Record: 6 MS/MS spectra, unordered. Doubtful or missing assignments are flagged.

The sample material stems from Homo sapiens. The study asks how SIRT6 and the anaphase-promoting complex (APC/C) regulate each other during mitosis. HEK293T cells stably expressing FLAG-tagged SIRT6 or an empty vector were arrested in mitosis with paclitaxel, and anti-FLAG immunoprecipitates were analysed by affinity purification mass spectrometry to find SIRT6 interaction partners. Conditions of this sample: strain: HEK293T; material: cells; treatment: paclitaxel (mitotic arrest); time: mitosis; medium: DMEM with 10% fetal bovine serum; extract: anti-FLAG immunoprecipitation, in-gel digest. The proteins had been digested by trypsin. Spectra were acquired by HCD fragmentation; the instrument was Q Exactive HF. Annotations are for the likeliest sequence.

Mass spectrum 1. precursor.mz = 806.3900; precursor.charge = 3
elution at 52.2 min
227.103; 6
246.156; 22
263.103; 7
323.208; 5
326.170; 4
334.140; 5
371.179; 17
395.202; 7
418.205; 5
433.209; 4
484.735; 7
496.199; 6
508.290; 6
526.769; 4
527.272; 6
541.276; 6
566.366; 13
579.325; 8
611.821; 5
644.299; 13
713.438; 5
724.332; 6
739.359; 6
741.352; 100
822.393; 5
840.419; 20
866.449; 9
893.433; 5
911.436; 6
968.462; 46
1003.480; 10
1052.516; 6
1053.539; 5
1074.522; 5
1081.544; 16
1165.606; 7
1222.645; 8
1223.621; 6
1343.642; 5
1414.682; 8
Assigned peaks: 227.10 is int(PE), 246.16 is y2, 263.10 is int(FD), 334.14 is int(FDA), 371.18 is y7++, 395.20 is b3, 418.21 is y4, 433.21 is int(GIFD), 484.74 is b9++, 508.29 is b4, 541.28 is b10++, 579.33 is b5, 644.30 is y6, 724.33 is y7-NH3, 739.36 is b6, 741.35 is y7, 822.39 is b7-H2O, 893.43 is b8-H2O, 911.44 is b8, 968.46 is b9, 1003.48 is y9, 1074.52 is y10, 1081.54 is b10, 1343.64 is b12, 1414.68 is b13
What it could be:
1. SIH(+57.02)LAC(+57.02)TAGIFDAYVPPEGDAR (40%)
2. (+57.02)-SIHLAC(+57.02)TAGIFDAYVPPEGDAR (35%)
The fragments leave the site open.
Measured neutral mass: 2416.148 Da

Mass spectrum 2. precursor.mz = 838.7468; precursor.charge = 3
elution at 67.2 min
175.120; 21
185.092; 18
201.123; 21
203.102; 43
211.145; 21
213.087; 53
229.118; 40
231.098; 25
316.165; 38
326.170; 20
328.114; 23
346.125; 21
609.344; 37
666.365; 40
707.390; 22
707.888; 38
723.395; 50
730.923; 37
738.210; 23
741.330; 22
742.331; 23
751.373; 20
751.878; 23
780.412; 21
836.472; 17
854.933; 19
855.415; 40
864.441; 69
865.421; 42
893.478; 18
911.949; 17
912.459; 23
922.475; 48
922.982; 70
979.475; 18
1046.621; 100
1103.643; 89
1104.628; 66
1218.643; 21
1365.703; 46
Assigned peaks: 175.12 is y1, 203.10 is a2, 213.09 is b2-H2O, 231.10 is b2, 316.17 is int(PAF), 326.17 is int(PDL), 328.11 is b3-H2O, 346.13 is b3, 609.34 is y5, 723.40 is y6, 836.47 is y7, 865.42 is y14-NH3++, 922.48 is y15++, 922.98 is y15++ M+1, 1046.62 is y9, 1218.64 is y10, 1365.70 is y11
What it could be:
1. TEDPDLPAFYFD(+57.02)PLINPISHR (65%)
Measured neutral mass: 2513.219 Da

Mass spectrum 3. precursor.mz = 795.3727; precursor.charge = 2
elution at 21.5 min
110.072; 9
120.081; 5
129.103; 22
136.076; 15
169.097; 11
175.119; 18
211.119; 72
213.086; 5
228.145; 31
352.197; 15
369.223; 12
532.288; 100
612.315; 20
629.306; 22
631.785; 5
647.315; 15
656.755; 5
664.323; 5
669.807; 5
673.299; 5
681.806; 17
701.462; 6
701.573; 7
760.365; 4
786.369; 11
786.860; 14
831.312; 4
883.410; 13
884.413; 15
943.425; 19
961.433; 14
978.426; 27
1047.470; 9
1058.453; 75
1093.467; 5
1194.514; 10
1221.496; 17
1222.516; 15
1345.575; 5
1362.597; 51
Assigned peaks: 120.08 is immonium F, 136.08 is immonium Y, 169.10 is int(PA), 175.12 is y1, 211.12 is b2-NH3, 228.15 is b2, 352.20 is y3-NH3, 369.22 is y3, 532.29 is y4, 612.32 is b6, 629.31 is y5-H2O, 647.32 is y5, 673.30 is y12-NH3++, 681.81 is y12++, 786.37 is parent-H2O++, 786.86 is parent-NH3++, 943.43 is b9, 978.43 is y8, 1058.45 is b10, 1093.47 is y9, 1194.51 is y10, 1221.50 is b11, 1345.58 is y12-NH3, 1362.60 is y12
What it could be:
1. ARPATDSFD(-18.01)DYPPR (50%)
2. ARPATDSFDD(-18.01)YPPR (25%)
3. ARPATDS(-18.01)FDDYPPR (15%)
The fragments leave the site open.
Source protein: Eukaryotic translation initiation factor 4B (EIF4B, P23588); Organism: Homo sapiens; Measured neutral mass: 1588.731 Da

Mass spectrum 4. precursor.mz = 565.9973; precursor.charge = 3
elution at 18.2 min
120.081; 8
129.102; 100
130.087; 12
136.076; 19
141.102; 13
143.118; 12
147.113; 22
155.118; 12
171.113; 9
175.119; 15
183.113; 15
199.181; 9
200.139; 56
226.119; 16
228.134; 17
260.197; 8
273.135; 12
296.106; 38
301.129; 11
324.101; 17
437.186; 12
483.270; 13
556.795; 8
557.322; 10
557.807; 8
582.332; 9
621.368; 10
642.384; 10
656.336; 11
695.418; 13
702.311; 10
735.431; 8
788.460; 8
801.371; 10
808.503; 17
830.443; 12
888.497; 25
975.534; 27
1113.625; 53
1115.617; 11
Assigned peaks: 129.10 is y1-H2O, 130.09 is y1-NH3, 147.11 is y1, 200.14 is a2, 228.13 is b2, 557.32 is y9++, 621.37 is y10++, 788.46 is y6, 1113.63 is y9
What it could be:
1. NILNKPEVNQK(+57.02)LTK (35%)
Measured neutral mass: 1694.970 Da

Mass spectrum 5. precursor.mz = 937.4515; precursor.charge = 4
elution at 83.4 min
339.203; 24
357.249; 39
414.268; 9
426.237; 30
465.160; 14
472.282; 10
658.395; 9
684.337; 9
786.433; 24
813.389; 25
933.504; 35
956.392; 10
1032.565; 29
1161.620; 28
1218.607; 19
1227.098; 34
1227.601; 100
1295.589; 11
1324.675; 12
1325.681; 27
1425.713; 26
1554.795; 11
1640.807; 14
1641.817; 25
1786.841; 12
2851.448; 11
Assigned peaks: 339.20 is int(PLQ), 357.25 is y3, 426.24 is int(LQSP), 465.16 is b4, 472.28 is y4, 684.34 is int(PLMDNL), 786.43 is y6, 933.50 is y7, 956.39 is b8, 1032.57 is y8, 1161.62 is y9, 1227.10 is y20++, 1324.68 is y10, 1425.71 is y11, 1640.81 is y13, 1641.82 is y27++
What it could be:
1. GYEDYLQSPLQPLMDNLESQTYEVFEK(+57.02)DPIK (25%)
2. GYEDYLQSPLQPLMDNLESQTYEVFE(+57.02)KDPIK (15%)
The fragments leave the site open.
Measured neutral mass: 3745.777 Da

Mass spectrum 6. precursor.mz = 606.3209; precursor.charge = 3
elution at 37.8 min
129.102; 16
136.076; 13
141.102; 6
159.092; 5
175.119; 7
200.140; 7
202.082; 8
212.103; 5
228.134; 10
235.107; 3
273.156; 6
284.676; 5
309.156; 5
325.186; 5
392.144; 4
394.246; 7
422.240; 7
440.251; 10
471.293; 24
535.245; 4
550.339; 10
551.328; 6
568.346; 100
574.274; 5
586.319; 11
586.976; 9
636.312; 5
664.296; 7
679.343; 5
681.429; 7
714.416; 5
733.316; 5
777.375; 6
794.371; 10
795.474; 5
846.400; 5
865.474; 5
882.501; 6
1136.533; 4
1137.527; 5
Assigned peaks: 129.10 is y1-H2O, 200.14 is int(NL-CO), 202.08 is int(SN), 212.10 is int(PN), 228.13 is int(NL), 273.16 is b2, 284.68 is y5++, 309.16 is int(PPN), 325.19 is int(NLP), 392.14 is int(FDE), 422.24 is int(NLPP), 471.29 is y4, 535.25 is b4, 568.35 is y5, 664.30 is b5, 681.43 is y6, 777.38 is b6, 795.47 is y7, 846.40 is b7-H2O, 865.47 is y8-NH3, 882.50 is y8, 1136.53 is b10, 1137.53 is b10 M+1
What it could be:
1. (+57.02)-SKFDELSASNLPPNLK (45%)
2. SK(+57.02)FDELSASNLPPNLK (25%)
The fragments leave the site open.
Measured neutral mass: 1815.941 Da